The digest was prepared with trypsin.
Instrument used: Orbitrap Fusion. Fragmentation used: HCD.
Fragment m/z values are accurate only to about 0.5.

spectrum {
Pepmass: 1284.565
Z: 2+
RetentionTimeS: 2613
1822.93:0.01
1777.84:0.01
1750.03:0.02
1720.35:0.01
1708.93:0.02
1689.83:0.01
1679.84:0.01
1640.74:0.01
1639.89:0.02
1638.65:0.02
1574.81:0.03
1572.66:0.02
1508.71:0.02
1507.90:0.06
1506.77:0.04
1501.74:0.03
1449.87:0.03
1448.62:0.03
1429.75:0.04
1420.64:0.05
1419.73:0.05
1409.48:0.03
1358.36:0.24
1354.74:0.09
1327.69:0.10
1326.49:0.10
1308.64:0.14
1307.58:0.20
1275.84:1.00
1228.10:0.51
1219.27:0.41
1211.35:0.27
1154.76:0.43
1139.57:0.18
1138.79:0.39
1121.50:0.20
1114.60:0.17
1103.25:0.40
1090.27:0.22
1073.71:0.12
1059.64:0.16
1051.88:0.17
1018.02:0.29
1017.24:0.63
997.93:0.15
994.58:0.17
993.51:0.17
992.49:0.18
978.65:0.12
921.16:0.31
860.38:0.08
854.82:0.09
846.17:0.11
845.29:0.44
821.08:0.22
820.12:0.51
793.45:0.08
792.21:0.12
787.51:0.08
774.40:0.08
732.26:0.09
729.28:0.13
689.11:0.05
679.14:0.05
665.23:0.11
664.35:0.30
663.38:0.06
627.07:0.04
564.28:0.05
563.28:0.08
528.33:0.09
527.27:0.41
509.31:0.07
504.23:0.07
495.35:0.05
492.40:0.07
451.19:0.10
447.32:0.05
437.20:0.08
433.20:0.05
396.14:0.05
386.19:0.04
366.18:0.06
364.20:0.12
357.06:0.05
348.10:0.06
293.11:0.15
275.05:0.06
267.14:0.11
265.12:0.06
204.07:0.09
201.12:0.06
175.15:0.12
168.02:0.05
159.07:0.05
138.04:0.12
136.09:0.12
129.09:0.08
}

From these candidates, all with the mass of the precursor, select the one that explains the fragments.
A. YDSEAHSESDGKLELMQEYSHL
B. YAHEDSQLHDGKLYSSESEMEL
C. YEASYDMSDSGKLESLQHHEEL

Option C. The matched b and y ions number 6 for A, 3 for B and 20 for C.

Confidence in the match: 99%
Fragment matches: a2 265.12 | b2-18 275.05 | b2 293.11 | b3 364.20 | b4-18 433.20 | b4 451.19 | y4-18 509.31 | y4 527.27 | y4 isotope 528.33 | y5 664.35 | y5 isotope 665.23 | b6 729.28 | y6-18 774.40 | y6 792.21 | y15(2+) 854.82 | b7 860.38 | y8 992.49 | y18(2+) 1059.64 | b19(2+) 1090.27 | y19(2+) 1103.25 | y9 1121.50 | y20(2+) 1138.79 | b20(2+) 1154.76 | b21(2+) 1219.27 | p-18(2+) 1275.84 | y12 1419.73 | y12 isotope 1420.64 | b13-18 1429.75 | y13 1506.77 | y15 1708.93 | y16-17 1822.93